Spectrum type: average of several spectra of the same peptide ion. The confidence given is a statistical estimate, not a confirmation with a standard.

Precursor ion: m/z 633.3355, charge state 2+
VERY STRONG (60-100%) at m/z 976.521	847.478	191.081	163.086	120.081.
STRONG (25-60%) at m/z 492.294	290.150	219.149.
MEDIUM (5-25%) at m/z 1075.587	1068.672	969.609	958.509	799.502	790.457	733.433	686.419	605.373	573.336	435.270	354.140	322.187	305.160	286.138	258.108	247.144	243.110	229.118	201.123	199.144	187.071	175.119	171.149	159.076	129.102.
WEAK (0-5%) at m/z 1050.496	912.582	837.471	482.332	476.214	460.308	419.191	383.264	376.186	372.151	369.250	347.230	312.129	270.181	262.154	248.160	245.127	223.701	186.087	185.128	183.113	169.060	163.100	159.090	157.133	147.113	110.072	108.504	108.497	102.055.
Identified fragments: y1 +R at 175.119, y2 +F at 322.187, y3 +I at 435.270, y4 +G at 492.294, y5 +L at 605.373, y6 +Q at 733.433, y7 +G at 790.457, y8 +G at 847.478, y9 +E at 976.521, y10 +V at 1075.587, b1 +(+43.01)-F at 191.081, b2 +V at 290.150, b3 +E at 419.191, b4 +G at 476.214, y2-NH3 at 305.160, y9-H2O at 958.509, a1 at 163.086, a2 at 262.154, int. EG-CO at 159.076, int. EG-H2O at 169.060, int. GQ at 186.087, int. EG at 187.071, int. VE-CO at 201.123, int. VE at 229.118, int. GGQ at 243.110, int. VEG at 286.138, int. EGGQ at 372.151, Imm-E at 102.055, Imm-F at 120.081
Shortlist:
#1 (+43.01)-FVEGGQLGIFR [99%]
Mods: carbamylation on the N-terminus; Calculated monoisotopic mass: 1264.6564 Da; Share of listed intensity explained: 75%; Bond coverage: 10 of 10; Source protein: Hydrogenase-1 large chain (hyaB, P0ACD8); Position in protein: 173-183; Organism: Escherichia coli; Order not shown by the fragments: none

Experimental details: The sample material stems from Escherichia coli. Peptide fragmentation: HCD.